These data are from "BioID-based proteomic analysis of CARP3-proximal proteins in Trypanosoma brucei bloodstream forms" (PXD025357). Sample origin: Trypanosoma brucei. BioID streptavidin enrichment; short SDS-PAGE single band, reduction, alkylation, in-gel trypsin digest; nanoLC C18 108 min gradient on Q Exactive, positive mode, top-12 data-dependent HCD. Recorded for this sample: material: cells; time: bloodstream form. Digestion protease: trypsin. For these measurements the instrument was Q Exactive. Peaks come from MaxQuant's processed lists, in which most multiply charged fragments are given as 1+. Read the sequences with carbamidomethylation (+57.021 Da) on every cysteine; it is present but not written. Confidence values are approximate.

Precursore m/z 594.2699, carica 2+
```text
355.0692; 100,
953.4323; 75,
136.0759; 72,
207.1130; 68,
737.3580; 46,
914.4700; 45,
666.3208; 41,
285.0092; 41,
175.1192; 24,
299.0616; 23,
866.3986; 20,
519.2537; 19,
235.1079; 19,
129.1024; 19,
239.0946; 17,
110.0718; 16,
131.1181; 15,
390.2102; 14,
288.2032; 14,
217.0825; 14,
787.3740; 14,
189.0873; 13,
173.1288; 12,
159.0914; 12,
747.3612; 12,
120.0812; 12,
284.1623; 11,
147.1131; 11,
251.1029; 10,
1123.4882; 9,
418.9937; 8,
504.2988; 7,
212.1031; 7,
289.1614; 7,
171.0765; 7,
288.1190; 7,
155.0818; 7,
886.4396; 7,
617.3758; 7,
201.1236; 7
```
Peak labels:
* 175.1192 = y1
* 289.1614 = y2
* 390.2102 = y3
* 519.2537 = y4
* 666.3208 = y5
* 737.3580 = y6
* 866.3986 = y7
* 953.4323 = y8
* 235.1079 = b2
* 207.1130 = a2
* 189.0873 = internal SE-CO
* 217.0825 = internal SE
* 251.1029 = internal YS
* 288.1190 = internal SEA
* 120.0812 = imm. F
* 136.0759 = imm. Y
Possible peptides:
#1 AYSEAFETNR: high, 99%
Modifications: none
Elemental formula: C51H74N14O19
Calculated mass: 1186.5255 Da
Intensity explained: 52%
Protein: Uncharacterized protein (Tb09.160.5530, Q38EJ5)
Position in protein: 196-205
Order taken from the database: A1-Y2